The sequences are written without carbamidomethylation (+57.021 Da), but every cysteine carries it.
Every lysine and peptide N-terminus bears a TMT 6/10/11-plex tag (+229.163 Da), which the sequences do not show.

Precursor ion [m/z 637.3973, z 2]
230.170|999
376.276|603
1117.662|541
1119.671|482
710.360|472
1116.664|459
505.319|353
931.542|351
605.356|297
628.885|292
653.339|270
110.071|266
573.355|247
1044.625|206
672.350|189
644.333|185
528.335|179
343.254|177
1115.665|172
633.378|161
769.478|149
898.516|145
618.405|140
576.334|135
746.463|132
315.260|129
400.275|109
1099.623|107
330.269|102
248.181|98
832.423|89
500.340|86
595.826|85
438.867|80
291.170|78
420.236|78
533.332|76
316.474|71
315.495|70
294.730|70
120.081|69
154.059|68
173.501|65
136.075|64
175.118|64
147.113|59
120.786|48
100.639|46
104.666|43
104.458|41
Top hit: LGQLQEK
Assignment confidence: very high
Not ruled out: nothing close
Mods: only the fixed ones; Chemical formula: C51[13C]8H102N12[15N]2O16; Matched intensity: 41%; Backbone bonds with an ion: 6 of 6; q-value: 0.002; Stretches of unproven order: none
Fragment annotation:
ion	m/z
y1	376.276
y2	505.319
y3	633.378
y4	746.463
y6	931.542
b1	343.254
b2	400.275
b3	528.335
b5	769.478
b6	898.516
a1	315.260
a3	500.340
p-NH3++	628.885
whole tag	230.170

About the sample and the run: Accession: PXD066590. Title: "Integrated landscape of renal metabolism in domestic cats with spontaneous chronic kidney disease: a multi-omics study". Species of origin: Felis catus. Sample details: material: kidney cortex. The digesting enzyme was trypsin. The instrument in this experiment was Orbitrap Fusion Lumos.